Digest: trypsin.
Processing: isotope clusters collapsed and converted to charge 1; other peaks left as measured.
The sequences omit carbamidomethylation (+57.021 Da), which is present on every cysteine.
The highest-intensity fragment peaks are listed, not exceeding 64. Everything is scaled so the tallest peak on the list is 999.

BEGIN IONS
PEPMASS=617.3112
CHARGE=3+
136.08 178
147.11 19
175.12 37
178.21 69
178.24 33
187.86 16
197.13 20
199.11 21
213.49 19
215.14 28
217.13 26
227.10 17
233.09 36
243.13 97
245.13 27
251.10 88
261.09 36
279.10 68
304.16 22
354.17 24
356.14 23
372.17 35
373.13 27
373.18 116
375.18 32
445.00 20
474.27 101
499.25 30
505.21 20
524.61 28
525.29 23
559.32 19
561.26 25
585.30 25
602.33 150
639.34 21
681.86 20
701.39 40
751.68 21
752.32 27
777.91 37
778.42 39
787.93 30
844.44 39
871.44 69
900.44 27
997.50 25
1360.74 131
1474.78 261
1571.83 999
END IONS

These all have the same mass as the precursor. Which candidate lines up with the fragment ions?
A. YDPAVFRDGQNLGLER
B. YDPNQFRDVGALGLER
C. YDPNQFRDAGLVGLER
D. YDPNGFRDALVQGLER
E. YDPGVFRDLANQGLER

Result: D, YDPNGFRDALVQGLER. Matches among the b and y ions: 7 for A, 7 for B, 7 for C, 9 for D and 7 for E.

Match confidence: 99%
Marked peaks:
1571.83: y14+
1474.78: y13+
136.08: imm(Y)
602.33: y5+
1360.74: y12+
474.27: y4+
243.13: internal-LE
251.10: a2+
279.10: b2+
701.39: y6+
175.12: y1+
777.91: y14-NH3++
261.09: b2-H2O+
215.14: internal-LE-CO
585.30: y5-NH3+
304.16: y2+